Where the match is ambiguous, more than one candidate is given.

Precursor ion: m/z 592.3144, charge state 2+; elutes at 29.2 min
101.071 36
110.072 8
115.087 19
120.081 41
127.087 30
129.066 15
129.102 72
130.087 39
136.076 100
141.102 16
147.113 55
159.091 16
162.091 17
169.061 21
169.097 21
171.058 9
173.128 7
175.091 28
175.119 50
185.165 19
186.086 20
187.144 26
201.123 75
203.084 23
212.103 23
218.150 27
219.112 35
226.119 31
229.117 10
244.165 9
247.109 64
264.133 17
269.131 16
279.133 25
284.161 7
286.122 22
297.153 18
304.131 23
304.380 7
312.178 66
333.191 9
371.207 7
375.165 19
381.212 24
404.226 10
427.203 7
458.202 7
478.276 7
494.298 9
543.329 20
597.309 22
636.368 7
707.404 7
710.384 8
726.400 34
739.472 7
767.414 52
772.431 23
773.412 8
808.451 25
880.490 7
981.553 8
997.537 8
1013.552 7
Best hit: AMTIGIAVDHR
Probability correct: 99%
Formula: C50H86N16O15S | Mass error: -3.1 ppm | Bonds covered: 8 of 10 | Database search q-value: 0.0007 | Order taken from the database: A1-M2, A7-V8
What each peak is: {"y2": 312.178, "y7": 767.414, "y1": 175.119, "a2": 175.091, "b2": 203.084, "b3": 304.131, "y5": 597.309, "b3-H2O": 286.122, "y9": 981.553, "immonium H": 110.072, "y6": 710.384, "y3": 427.203, "y8": 880.490}

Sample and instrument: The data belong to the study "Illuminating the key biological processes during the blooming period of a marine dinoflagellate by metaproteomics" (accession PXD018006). The sample material stems from Prorocentrum donghaiense. Conditions of this sample: material: cells (field phytoplankton); setting: coastal sea, dinoflagellate bloom area; extract: tryptic peptides, high-pH reversed-phase fraction. The protein sample was treated with trypsin for digestion. These are HCD spectra acquired on Q Exactive HF.